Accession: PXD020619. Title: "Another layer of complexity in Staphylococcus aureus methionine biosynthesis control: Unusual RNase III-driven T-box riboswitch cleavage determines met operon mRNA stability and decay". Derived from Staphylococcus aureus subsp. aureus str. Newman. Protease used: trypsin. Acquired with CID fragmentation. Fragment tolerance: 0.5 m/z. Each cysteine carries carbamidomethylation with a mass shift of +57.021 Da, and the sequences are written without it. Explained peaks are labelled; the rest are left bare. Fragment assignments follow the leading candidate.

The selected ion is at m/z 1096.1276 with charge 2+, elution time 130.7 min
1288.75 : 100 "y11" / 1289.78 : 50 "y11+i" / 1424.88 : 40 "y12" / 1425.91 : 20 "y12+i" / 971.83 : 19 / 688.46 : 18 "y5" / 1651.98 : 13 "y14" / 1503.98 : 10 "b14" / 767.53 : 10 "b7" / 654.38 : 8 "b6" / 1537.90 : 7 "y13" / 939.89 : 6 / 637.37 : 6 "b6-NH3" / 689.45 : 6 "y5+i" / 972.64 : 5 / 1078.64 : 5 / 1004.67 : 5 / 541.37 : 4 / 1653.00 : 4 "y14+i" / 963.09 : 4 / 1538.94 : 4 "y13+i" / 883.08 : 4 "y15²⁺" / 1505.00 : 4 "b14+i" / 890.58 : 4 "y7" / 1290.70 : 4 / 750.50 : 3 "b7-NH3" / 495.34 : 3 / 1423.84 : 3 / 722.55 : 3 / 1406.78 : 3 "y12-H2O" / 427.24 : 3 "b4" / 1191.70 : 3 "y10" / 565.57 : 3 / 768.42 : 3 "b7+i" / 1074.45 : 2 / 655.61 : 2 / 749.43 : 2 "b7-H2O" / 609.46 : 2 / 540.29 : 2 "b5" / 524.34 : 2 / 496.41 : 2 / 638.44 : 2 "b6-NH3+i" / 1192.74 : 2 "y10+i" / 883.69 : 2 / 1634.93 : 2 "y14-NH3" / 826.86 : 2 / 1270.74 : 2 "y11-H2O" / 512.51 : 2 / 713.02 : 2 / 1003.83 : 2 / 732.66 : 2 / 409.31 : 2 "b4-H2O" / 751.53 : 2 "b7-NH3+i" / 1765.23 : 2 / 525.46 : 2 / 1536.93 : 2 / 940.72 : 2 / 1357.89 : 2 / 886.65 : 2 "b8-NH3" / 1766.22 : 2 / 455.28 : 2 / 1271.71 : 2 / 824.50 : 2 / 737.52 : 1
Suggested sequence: LAELINIK[Label:13C(6)15N(2)]PSTLSDYLNLR[Label:13C(6)15N(4)] (99%)
Modifications: a heavy SILAC label on K8 and a heavy SILAC label on R19 | Elemental formula: C86[13C]12H165N19[15N]6O30 | Theoretical neutral mass: 2190.2379 Da | Intensity explained: 77% | Backbone bonds with an ion: 8 of 18 | Source protein: Phage cI-like repressor (NWMN_1921, A0A0H3KDZ7) | Protein's organism: Staphylococcus aureus | Order not shown by the fragments: L1-L4, S10-L12, S13-D14, Y15-R19